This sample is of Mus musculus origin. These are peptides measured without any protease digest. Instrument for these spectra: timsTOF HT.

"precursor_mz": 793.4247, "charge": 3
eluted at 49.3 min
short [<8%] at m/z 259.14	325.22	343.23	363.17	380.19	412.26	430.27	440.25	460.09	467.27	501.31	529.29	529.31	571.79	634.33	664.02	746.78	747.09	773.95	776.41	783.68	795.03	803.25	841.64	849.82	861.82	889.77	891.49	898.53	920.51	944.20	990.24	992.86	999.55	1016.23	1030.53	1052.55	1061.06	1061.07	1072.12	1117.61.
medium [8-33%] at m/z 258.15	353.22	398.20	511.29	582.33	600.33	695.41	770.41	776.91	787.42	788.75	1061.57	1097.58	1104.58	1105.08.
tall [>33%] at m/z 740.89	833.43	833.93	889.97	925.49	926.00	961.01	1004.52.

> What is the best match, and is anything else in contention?
GLSLSAALNAPIQRTDFGIFRM, 0.99

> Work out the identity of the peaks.
1004.52 [y18^2], 926.00 [y16^2 iso1], 889.97 [y15^2], 833.93 [y14^2 iso1], 833.43 [y14^2], 925.49 [y16^2], 961.01 [y17^2], 740.89 [y12^2], 1105.08 [y20^2 iso1], 258.15 [b3], 353.22 [b4-H2O], 1104.58 [y20^2], 787.42 [prec-H2O^3], 600.33 [b7], 582.33 [b7-H2O], 695.41 [b8-H2O], 511.29 [b6-H2O], 770.41 [y6], 776.41 [y13^2], 440.25 [b5-H2O], 571.79 [y9^2], 529.31 [b6], 1061.07 [y19^2], 501.31 [a6], 1052.55 [y19-NH3^2]

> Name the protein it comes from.
Methylcrotonoyl-CoA carboxylase beta chain, mitochondrial (Mccc2, Q3ULD5), residues 542 to 563.

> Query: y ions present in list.
y6, y9, y12, y13, y14, y15, y16, y17, y18, y19 and y20.

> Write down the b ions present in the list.
b3, b6 and b7.